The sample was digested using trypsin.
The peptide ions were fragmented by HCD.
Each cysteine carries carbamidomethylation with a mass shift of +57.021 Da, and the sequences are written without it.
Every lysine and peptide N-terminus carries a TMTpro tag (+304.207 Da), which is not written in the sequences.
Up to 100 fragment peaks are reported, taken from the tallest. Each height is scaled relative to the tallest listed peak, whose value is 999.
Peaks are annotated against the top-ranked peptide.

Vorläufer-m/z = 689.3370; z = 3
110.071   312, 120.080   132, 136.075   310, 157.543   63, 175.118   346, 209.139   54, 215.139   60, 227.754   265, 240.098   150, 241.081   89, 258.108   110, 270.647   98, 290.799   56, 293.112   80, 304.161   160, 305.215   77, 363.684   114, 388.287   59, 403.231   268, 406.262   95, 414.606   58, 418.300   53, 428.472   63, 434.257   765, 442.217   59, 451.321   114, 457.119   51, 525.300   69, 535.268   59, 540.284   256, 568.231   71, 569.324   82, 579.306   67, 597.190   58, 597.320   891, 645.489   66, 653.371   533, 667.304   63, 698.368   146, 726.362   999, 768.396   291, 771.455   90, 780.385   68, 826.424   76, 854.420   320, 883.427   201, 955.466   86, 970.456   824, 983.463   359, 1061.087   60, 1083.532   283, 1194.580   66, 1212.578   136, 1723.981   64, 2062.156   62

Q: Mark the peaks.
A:
- y1 +R, 175.118
- y2 +E, 304.161
- y3 +V, 403.231
- y4 +H, 540.284
- y4++, 270.647
- y5 +L, 653.371
- y6 +D, 768.396
- y7 +D, 883.427
- y7++, 442.217
- y8 +S, 970.456
- y9 +L, 1083.532
- y10 +E, 1212.578
- b1 +E, 434.257
- b2 +Y, 597.320
- b3 +E, 726.362
- b4 +Q, 854.420
- b5 +E, 983.463
- y10-H2O, 1194.580
- b2-H2O, 579.306
- a1, 406.262
- a2, 569.324
- a3, 698.368
- a4, 826.424
- a5, 955.466
- internal-EQ-H2O, 240.098
- internal-EQ, 258.108
- internal-YE, 293.112
- immonium H, 110.071
- immonium Y, 136.075
- whole tag, 305.215

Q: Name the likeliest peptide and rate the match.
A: EYEQELSDDLHVER (0.99)

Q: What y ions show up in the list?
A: y1, y2, y3, y4, y5, y6, y7, y8, y9 and y10.

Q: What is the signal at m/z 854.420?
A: At m/z 854.420 the ion is b4, which denotes the first 4 residues (EYEQ), charge 1+.